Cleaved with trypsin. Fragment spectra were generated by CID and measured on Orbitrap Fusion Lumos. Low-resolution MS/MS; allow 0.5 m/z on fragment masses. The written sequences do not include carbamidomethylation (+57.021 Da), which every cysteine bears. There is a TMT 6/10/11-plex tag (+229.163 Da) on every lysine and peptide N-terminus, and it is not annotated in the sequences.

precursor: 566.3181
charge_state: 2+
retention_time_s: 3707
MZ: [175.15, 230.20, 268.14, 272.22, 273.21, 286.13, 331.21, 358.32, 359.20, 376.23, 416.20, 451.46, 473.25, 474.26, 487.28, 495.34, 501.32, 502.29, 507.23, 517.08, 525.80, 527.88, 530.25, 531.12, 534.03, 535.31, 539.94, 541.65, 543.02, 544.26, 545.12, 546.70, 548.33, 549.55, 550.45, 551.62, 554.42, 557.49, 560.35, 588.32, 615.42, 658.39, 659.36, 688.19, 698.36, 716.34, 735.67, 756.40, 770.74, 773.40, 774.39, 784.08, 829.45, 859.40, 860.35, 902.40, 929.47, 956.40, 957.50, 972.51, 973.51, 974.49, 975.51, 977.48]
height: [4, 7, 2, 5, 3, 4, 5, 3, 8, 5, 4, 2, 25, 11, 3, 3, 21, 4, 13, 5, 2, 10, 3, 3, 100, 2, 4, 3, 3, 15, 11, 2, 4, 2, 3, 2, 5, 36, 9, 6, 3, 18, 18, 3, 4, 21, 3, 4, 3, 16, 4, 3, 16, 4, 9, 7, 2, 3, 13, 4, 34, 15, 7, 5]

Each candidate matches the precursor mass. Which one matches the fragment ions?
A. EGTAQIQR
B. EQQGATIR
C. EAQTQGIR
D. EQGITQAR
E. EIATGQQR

A, EGTAQIQR.

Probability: 0.99
Annotation:
175.15,y1+
286.13,y2-NH3+
331.21,a1+
359.20,b1+
544.26,y4+
557.49,precursor-H2O++
560.35,a4+
588.32,b4+
615.42,y5+
716.34,y6+ or b5+
756.40,y7-NH3+
773.40,y7+
774.39,y7+ 13C
829.45,b6+
929.47,a7+
957.50,b7+